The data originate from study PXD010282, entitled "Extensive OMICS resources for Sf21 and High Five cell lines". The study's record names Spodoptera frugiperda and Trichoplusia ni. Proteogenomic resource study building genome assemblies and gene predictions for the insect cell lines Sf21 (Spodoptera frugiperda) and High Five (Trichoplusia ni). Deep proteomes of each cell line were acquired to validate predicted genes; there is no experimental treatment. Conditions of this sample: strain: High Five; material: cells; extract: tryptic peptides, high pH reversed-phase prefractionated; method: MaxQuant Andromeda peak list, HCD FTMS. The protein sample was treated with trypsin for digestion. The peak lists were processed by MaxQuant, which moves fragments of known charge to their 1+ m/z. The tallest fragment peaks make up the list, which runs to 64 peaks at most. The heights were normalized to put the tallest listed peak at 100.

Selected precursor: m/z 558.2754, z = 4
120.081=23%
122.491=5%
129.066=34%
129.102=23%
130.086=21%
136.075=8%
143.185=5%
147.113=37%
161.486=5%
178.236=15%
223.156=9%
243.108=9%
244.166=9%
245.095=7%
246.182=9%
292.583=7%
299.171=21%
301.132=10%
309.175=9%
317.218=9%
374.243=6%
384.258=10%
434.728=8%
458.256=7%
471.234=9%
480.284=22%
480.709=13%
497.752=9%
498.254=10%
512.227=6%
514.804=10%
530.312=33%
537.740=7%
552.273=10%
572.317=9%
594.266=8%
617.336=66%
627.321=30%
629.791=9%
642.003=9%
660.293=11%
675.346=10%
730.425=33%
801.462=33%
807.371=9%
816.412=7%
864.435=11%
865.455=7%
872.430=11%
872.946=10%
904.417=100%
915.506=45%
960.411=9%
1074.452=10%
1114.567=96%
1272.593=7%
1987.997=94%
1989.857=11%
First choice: GANPM[Oxidation]LKDDEDLNAIHYAVK
Confidence: 99%
Competing matches: none in contention
Mods: oxidation on M5; Elemental formula: C96H152N26O33S; Calculated monoisotopic mass: 2229.0736 Da; Share of listed intensity explained: 50%; Cleavages seen: 12 of 19; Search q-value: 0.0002; Neutral mass: 2229.072 Da; Residues whose order the peaks leave open: G1-A2, P4-E10
Peak labels: 147.113 y1+ +K, 246.182 y2+ +V, 317.218 y3+ +A, 480.284 y4+ +Y, 617.336 y5+ +H, 309.175 y5++, 730.425 y6+ +I, 801.462 y7+ +A, 915.506 y8+ +N, 458.256 y8++, 514.804 y9++ +L, 572.317 y10++ +D, 1987.997 y17+, 497.752 y17++++, 129.066 b2+ +GA, 243.108 b3+ +N, 807.371 b15++, 129.102 y1-H2O+, 130.086 y1-NH3+, 245.095 int(PM[Oxidation]), 299.171 int(LNA), 301.132 int(HY), 471.234 int(HYAV), 136.075 Y immonium